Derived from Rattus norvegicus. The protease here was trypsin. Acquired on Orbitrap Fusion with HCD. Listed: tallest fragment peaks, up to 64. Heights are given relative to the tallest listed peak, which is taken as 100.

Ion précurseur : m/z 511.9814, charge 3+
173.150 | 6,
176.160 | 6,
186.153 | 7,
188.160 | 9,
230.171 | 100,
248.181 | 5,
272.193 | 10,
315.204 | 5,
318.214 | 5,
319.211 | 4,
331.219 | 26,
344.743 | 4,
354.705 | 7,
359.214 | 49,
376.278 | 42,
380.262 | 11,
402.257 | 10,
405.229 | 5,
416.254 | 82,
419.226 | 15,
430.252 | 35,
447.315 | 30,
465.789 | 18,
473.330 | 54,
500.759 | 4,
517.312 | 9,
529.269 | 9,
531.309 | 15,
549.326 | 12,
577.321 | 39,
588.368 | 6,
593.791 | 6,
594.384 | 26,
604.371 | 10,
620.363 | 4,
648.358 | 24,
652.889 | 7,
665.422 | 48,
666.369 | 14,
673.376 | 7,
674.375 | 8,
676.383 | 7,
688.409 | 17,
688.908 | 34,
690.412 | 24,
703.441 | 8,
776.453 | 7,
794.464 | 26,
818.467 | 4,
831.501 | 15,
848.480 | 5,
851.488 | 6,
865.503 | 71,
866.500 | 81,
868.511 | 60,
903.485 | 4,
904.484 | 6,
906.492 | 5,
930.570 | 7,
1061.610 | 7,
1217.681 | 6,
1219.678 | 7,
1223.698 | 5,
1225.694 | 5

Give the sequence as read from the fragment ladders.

The neutral mass is 1532.922 Da for the 3+ precursor at m/z 511.9814.

y series, C-terminal residue first, counted from water plus a proton (19.018):
y1 376.278: +357.260 = K(+229.16)
y2 473.330: +97.052 = P
y3 604.371: +131.041 = M
y4 703.441: +99.070 = V
y5 818.467: +115.026 = D
The whole peptide (MH+) lies 715.46 above the last y ion, matching perhaps E + K(+229.16), after taking off the terminal +229.16 (order unknown)

From the N-terminus, the b series, with one proton (1.007) as its origin:
b1 359.214: +358.207 = E with the terminal +229.16
b3 831.501: +472.287 = perhaps D + K(+229.16) (order unknown)
b4 930.570: +99.069 = V
b5 1061.610: +131.040 = M
Difference between MH+ less water and the last b ion: 454.31 = perhaps K(+229.16) + P (order unknown)

From b 359.214, y 818.467 and the neutral mass: 357.26 = K(+229.16)

The peptide (tmt)-EK(tmt)DVMPK(tmt) is the match, with a theoretical mass of 1532.920 Da.

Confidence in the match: 0.99
Fragment ions:
| m/z | ion |
|---|---|
| 230.171 | intact tag |
| 331.219 | a1 |
| 359.214 | b1 |
| 376.278 | y1 |
| 416.254 | b3++ |
| 465.789 | b4++ |
| 473.330 | y2 |
| 531.309 | b5++ |
| 588.368 | y6++ |
| 604.371 | y3 |
| 703.441 | y4 |
| 818.467 | y5 |
| 831.501 | b3 |
| 930.570 | b4 |
| 1061.610 | b5 |